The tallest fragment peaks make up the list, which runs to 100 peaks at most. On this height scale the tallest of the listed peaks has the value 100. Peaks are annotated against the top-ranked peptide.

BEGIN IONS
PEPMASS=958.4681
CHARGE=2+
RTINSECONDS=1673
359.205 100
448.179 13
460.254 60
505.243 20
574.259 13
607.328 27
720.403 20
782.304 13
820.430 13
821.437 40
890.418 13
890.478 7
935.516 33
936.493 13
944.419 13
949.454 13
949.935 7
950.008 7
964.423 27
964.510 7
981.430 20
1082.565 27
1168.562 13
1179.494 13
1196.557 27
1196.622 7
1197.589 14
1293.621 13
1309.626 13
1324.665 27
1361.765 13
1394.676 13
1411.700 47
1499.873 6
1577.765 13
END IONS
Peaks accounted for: y_3 +PSR (359.205); y_4 +T (460.254); y_5 +F (607.328); y_6 +L (720.403); y_7 +T (821.437); y_9 +FN (1082.565); y_10 +N (1196.622); y_11 +Q (1324.665); y_12 +S (1411.700); b_5 (505.243); b_9 (981.430); b_11 +NT (1196.557); b_12 +L (1309.626); y_12-NH3 (1394.676); b_6-H2O (574.259); b_9-NH3 (964.423); b_11-NH3 (1179.494); parent-H2O^2 (949.454)
Sequence: FGVSNSQNFNTLFTPSR
Confidence: almost certain
Molecular formula: C85H126N24O27; Calculated monoisotopic mass: 1914.9224 Da; Cleavages seen: 10 of 16; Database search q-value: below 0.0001

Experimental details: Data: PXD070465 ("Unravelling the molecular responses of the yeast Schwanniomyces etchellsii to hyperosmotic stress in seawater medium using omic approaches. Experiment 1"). Conditions of this sample: organism: Schwanniomyces etchellsii; strain: CECT 11406; material: yeast cells. Protease for the digest: trypsin. Which instrument? TripleTOF 6600+.